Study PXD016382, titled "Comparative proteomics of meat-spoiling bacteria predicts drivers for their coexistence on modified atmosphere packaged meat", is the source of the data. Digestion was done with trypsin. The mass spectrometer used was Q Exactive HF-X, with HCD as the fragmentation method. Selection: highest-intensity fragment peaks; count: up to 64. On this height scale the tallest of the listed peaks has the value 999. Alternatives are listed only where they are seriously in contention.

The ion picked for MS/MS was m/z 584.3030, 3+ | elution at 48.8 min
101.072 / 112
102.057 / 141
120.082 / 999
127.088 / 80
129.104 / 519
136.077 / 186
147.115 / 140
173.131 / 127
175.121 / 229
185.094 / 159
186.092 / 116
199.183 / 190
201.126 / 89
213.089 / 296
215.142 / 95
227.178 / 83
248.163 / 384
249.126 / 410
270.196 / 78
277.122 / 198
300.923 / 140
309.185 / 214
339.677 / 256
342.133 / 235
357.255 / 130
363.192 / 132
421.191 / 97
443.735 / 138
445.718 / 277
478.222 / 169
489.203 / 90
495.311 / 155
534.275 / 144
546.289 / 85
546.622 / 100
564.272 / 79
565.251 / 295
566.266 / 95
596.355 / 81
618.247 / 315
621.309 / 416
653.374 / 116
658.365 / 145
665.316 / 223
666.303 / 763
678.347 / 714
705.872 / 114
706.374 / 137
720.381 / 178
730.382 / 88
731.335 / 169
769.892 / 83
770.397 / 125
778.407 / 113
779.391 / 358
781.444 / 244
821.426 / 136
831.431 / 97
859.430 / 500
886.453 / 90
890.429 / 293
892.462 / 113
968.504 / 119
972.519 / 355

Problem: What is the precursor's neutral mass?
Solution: Evaluating 3 × (m/z − 1.00728) gives 1749.887 Da.

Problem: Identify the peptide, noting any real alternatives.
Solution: KIPEDFEIITSN[+0.9840]DTK (0.99)

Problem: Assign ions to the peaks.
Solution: 147.115 [y1], 248.163 [y2], 363.192 [y3], 478.222 [y4], 565.251 [y5], 666.303 [y6], 779.391 [y7], 892.462 [y8], 730.382 [b6], 859.430 [b7], 972.519 [b8], 129.104 [y1-H2O], 831.431 [a7], 342.133 [internal PED], 489.203 [internal PEDF], 618.247 [internal PEDFE], 731.335 [internal PEDFEI], 102.057 [immonium E], 120.082 [immonium F]

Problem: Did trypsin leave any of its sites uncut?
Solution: No cut occurred after K1, so the count is 1.

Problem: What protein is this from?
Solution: Catabolite control protein A (ccpA, A0AB35G072, Leuconostoc gelidum), residues 266 to 280.

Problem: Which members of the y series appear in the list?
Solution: y1, y2, y3, y4, y5, y6, y7 and y8.

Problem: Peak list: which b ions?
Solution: b6, b7 and b8.